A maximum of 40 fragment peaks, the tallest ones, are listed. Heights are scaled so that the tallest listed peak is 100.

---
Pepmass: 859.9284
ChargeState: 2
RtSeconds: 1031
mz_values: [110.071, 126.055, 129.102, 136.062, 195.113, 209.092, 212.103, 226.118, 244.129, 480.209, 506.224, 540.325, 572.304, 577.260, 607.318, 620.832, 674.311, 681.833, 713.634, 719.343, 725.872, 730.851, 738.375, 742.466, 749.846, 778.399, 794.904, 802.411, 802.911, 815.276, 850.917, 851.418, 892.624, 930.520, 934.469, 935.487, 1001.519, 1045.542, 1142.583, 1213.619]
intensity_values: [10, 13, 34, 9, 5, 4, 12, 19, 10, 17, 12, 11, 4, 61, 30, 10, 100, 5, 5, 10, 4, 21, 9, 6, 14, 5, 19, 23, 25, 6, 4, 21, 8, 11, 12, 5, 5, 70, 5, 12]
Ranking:
* DKFDGRPTKPPPNSY [confident]
PTMs: none | Theoretical neutral mass: 1717.8424 Da | Error: -0.1 ppm | Intensity explained: 64% | Cleavages seen: 8 of 14 | Organism: Homo sapiens | Order taken from the database: D1-K2, F3-D4, G5-R6, P7-T8, P12-N13, S14-Y15
Explained peaks:
195.113 → PP internal
212.103 → PN internal
226.118 → b2-H2O
244.129 → b2
480.209 → y4
506.224 → b4
577.260 → y5
607.318 → y11(2+)
674.311 → y6
719.343 → b6
725.872 → b13(2+)
738.375 → y13(2+)
802.411 → y7
850.917 → prec-H2O(2+)
851.418 → prec-NH3(2+)
1045.542 → b9
1142.583 → b10
1213.619 → y11

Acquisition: The material is from Homo sapiens. Sample details: strain: HEK293T; material: nuclear extract pull-down; extract: mononucleosome pull-down, in-gel digest; bait: H2AK119ub1 mononucleosome and unmodified H2A mononucleosome mixed. The digestion used trypsin. Acquired on Q Exactive with HCD.